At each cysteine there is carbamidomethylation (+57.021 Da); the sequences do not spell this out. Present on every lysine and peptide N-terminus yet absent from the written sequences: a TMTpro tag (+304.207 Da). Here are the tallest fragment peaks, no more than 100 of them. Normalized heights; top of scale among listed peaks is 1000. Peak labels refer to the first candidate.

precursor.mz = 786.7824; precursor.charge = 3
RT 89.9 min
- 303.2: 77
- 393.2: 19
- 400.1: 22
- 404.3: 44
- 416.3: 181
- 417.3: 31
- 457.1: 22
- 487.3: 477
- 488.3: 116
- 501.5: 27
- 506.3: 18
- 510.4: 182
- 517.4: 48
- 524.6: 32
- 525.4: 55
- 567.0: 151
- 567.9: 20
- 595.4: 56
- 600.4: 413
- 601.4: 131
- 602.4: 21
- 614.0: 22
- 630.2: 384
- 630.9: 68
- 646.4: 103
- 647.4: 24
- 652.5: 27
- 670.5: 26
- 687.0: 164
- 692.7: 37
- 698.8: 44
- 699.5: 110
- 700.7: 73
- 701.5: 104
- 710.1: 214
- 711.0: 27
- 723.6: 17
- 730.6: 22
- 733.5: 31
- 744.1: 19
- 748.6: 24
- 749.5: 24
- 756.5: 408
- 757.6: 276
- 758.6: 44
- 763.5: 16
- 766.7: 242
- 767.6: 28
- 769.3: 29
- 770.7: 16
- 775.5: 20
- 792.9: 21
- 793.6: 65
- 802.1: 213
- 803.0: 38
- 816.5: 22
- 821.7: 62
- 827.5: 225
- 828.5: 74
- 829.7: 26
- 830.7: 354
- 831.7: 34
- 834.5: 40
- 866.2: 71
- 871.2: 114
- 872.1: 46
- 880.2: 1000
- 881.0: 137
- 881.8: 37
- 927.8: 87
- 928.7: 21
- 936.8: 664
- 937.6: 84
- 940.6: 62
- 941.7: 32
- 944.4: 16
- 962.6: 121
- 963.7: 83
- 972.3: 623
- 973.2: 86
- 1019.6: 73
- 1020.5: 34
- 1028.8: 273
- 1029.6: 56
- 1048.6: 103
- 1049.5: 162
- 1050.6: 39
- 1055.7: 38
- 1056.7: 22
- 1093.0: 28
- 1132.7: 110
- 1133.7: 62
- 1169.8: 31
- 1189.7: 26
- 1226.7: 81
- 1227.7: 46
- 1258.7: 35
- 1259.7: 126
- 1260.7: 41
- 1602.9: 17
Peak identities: b15++ 880.2, b16++ 936.8, b17++ 972.3, y4 487.3, y5 600.4, y7 756.5, b14++ 830.7, b18++ 1028.8, b12++ 766.7, y8 827.5, b11++ 710.1, b13++ 802.1, b7++ 510.4, y3 416.3, b8++ 567.0, y5 isotope 601.4, b6 962.6, y4 isotope 488.3, b15-H2O++ 871.2, b8 1132.7, y6 699.5, b3 646.4, b16-H2O++ 927.8, b6 isotope 963.7, y12 1226.7, y2 303.2, y8 isotope 828.5, b8 isotope 1133.7, y9 940.6, b2 517.4, y12 isotope 1227.7, y14++ 698.8, b1 404.3, b5 834.5, y10 1055.7, y9 isotope 941.7, y11 1169.8, y3 isotope 417.3, b4 733.5, b10++ 652.5, b9 1189.7, y13++ 670.5, b3 isotope 647.4, b5-H2O 816.5, y10 isotope 1056.7, y12++ 614.0, b13 1602.9
Ranked matches:
  VIESTQGLGNDLAGVLALQR, probability 99%
Molecular formula: C96[13C]7H177N27[15N]2O33
Calculated mass: 2357.3239 Da
Intensity explained: 71%
Bonds covered: 18 of 19
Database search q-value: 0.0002
Taxon: Homo sapiens
Order taken from the database: Q19-R20

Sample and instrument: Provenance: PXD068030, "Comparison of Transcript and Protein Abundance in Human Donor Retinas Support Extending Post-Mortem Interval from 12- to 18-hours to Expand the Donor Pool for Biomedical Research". The material is from Homo sapiens. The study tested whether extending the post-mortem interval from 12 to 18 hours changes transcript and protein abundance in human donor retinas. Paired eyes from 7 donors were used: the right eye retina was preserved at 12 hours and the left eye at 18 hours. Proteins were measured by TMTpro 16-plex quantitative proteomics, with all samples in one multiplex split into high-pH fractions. Protein cleavage by trypsin. How were the spectra acquired? On Orbitrap Eclipse, using CID. The fragment scans are low resolution (about ±0.5 m/z).